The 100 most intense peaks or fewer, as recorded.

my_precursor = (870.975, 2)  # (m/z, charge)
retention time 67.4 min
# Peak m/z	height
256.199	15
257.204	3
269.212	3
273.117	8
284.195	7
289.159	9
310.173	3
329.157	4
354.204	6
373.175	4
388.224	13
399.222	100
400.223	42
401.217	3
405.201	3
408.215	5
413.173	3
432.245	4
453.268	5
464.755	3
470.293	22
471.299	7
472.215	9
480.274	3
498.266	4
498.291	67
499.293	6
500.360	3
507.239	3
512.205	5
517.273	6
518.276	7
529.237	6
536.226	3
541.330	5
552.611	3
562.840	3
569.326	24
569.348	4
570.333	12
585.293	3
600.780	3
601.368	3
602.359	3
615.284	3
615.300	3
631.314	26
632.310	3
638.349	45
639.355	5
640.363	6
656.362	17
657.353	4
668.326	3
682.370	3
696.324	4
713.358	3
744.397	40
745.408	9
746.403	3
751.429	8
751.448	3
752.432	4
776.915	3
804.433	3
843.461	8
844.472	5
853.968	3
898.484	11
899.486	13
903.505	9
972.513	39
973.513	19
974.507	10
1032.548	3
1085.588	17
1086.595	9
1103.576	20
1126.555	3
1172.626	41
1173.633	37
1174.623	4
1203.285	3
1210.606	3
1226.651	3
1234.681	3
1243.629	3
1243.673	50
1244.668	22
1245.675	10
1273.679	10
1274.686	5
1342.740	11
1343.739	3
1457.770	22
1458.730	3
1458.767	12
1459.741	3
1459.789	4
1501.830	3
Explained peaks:
289.159	y2
388.224	y3
517.273	y4
631.314	y5
744.397	y6
843.461	y7
972.513	y8
1085.588	y9
1172.626	y10
1243.673	y11
1342.740	y12
1457.770	y13
284.195	b2
399.222	b3
498.291	b4
569.326	b5
656.362	b6
898.484	b8
1226.651	y11-NH3
776.915	y14-H2O²⁺
480.274	b4-H2O
638.349	b6-H2O
751.429	b7-H2O
256.199	a2
470.293	a4
541.330	a5
257.204	a2 isotope
400.223	b3 isotope
471.299	a4 isotope
499.293	b4 isotope
570.333	b5 isotope
639.355	b6-H2O isotope
752.432	b7-H2O isotope
899.486	b8 isotope
973.513	y8 isotope
1086.595	y9 isotope
1173.633	y10 isotope
1244.668	y11 isotope
1245.675	y11 2nd isotope
1343.739	y12 isotope
1458.767	y13 isotope
Best hit: [Carbamidomethyl]-ILDVASLEVLNEVNR
Confidence: 0.75
Neutral mass: 1739.935 Da

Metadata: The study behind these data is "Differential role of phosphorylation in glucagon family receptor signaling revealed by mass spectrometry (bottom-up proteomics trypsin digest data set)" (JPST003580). The sample analysed here came from Homo sapiens. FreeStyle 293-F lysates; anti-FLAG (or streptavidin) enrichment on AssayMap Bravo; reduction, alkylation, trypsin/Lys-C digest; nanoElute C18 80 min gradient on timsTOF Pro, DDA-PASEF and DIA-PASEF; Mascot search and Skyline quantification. Sample details: strain: FreeStyle 293-F; material: cells; treatment: biotinylated GCGR agonist; dose: 1 µM; time: 10 min. Digestion: trypsin.